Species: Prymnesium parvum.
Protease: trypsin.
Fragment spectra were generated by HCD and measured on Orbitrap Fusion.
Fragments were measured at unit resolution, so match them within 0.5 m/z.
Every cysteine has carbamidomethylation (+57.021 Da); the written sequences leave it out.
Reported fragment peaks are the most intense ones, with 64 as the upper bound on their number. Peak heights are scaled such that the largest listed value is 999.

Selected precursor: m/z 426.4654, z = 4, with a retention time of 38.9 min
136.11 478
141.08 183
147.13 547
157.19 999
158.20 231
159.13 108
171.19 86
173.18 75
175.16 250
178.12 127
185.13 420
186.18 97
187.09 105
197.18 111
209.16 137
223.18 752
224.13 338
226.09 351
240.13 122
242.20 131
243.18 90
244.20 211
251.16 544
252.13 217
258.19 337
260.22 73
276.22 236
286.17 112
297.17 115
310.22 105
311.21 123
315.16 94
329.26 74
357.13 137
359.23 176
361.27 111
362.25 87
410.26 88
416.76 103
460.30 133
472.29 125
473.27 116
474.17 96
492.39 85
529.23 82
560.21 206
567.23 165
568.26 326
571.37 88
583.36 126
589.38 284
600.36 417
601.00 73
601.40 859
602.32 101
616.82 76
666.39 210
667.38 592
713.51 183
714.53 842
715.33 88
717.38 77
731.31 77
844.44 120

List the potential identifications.
  GVADKIGDDDKEAIEK [almost certain, 99%]

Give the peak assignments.
147.13	y1 +K
276.22	y2 +E
460.30	y4 +AI
589.38	y5 +E
717.38	y6 +K
560.21	y10^2+
616.82	y11^2+ +I
157.19	b2 +GV
714.53	b14^2+
571.37	y5-H2O